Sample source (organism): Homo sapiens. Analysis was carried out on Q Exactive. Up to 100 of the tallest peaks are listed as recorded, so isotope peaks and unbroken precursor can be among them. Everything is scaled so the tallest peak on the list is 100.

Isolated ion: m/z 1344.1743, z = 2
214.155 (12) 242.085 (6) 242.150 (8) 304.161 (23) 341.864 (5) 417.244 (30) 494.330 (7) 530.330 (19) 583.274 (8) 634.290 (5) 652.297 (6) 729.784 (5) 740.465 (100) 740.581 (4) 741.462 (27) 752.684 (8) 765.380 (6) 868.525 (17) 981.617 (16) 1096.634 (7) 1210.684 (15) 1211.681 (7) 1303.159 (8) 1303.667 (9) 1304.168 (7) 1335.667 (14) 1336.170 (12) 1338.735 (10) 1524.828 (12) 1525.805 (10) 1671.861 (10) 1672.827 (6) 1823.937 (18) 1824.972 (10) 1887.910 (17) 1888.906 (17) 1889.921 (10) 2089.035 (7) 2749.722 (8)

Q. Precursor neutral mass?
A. 2686.334 Da, where the mass equals 2 times (m/z − 1.00728).

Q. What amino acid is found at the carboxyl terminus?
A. Residue: arginine (R).

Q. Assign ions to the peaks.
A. 214.155 a2 | 242.150 b2 | 304.161 y2 | 417.244 y3 | 530.330 y4 | 583.274 b6-17 | 740.465 y6 | 741.462 y6 iso1 | 868.525 y7 | 981.617 y8 | 1096.634 y9 | 1210.684 y10 | 1211.681 y10 iso1 | 1335.667 precursor-17^2 | 1336.170 precursor-17^2 iso1 | 1338.735 y11 | 1524.828 y12 | 1671.861 y13 | 1823.937 y15-64 | 1887.910 y15 | 1888.906 y15 iso1 | 1889.921 y15 iso2

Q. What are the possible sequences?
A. QIAEGTSISEM(ox)WQNDLQPLLIER, firm, 99%

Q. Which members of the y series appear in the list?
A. y2, y3, y4, y6, y7, y8, y9, y10, y11, y12, y13 and y15.

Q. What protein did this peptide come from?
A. Glutaminyl-peptide cyclotransferase (QPCT, Q16769), residues 55 to 77.

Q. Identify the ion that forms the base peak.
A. The signal at m/z 740.465 corresponds to y6, namely the last 6 residues (PLLIER), charge 1+.